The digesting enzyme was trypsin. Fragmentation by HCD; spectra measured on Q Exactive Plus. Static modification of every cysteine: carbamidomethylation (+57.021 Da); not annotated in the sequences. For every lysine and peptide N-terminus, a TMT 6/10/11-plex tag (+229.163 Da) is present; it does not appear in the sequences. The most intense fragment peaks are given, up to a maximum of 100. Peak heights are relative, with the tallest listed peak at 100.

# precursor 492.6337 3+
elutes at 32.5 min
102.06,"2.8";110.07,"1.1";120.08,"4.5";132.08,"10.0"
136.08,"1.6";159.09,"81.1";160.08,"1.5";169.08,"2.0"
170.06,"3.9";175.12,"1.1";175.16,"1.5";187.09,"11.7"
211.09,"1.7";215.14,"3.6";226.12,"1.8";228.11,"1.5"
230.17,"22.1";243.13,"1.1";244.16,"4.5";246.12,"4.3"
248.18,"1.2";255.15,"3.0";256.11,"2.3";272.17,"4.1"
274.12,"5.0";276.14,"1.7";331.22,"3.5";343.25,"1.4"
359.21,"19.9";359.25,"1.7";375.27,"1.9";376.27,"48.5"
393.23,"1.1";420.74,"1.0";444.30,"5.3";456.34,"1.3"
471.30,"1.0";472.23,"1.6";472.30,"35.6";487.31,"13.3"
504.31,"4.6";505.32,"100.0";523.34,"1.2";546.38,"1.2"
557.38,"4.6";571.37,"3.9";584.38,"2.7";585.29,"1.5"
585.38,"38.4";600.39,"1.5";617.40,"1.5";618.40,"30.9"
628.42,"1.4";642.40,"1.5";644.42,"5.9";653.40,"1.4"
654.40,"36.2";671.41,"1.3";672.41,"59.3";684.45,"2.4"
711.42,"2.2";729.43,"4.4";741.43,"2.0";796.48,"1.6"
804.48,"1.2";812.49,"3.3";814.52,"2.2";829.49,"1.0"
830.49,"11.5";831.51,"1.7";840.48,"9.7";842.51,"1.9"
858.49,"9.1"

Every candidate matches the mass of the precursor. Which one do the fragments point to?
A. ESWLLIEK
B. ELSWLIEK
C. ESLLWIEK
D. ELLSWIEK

Candidate D.

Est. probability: 99%
What each peak is: 102.06: imm E, 159.09: imm W, 215.14: internal-IE-CO, 230.17: intact tag, 243.13: internal-IE, 244.16: y2-H2O++, 246.12: internal-SW-CO, 256.11: internal-SW-H2O, 274.12: internal-SW, 331.22: a1, 359.21: b1, 376.27: y1, 444.30: a2, 472.30: b2, 487.31: y2-H2O, 505.32: y2, 557.38: a3, 585.38: b3, 600.39: y3-H2O, 618.40: y3, 644.42: a4, 654.40: b4-H2O, 672.41: b4, 804.48: y4, 830.49: a5, 840.48: b5-H2O, 858.49: b5